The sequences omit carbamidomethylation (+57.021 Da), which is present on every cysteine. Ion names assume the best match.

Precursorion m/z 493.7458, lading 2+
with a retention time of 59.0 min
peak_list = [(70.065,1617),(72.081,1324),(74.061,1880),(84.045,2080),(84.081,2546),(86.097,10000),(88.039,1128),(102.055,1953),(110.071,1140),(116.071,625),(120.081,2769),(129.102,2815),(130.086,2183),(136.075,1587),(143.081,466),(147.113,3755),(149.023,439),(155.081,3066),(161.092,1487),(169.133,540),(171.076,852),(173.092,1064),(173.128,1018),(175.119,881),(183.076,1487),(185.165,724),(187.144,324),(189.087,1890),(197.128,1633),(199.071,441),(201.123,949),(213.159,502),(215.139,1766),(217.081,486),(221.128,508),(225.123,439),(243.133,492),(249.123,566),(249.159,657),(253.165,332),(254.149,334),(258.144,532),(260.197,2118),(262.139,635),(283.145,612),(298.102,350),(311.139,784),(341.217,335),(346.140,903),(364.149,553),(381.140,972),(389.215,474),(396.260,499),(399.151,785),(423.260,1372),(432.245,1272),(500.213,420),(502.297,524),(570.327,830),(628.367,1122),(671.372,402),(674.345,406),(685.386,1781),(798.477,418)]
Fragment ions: 147.113 -> y1 +K, 260.197 -> y2 +L, 423.260 -> y3 +Y, 570.327 -> y4 +F, 671.372 -> y5 +T, 129.102 -> y1-H2O, 130.086 -> y1-NH3, 183.076 -> b2-H2O, 298.102 -> b3-H2O, 399.151 -> b4-H2O, 102.055 -> a1, 173.092 -> a2, 346.140 -> int(DTF-H2O), 364.149 -> int(DTF), 74.061 -> Imm-T, 84.045 -> Imm-E-H2O, 84.081 -> Imm-K-NH3, 86.097 -> Imm-L/I, 88.039 -> Imm-D, 120.081 -> Imm-F, 136.075 -> Imm-Y
Hits:
  EADTFYLK: high
PTMs: none
Monoisotopic mass: 985.4757 Da
Intensity explained: 54%
Backbone bonds with an ion: 5 of 7

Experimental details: Origin (species): Schistosoma mansoni. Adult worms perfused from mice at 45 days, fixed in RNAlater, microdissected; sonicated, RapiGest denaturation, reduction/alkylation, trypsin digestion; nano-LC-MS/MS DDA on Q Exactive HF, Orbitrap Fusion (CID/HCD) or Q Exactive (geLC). Sample conditions: material: male posterior third (back end); time: adult, 45 days after mouse infection; sex: male. Digestion protease: trypsin.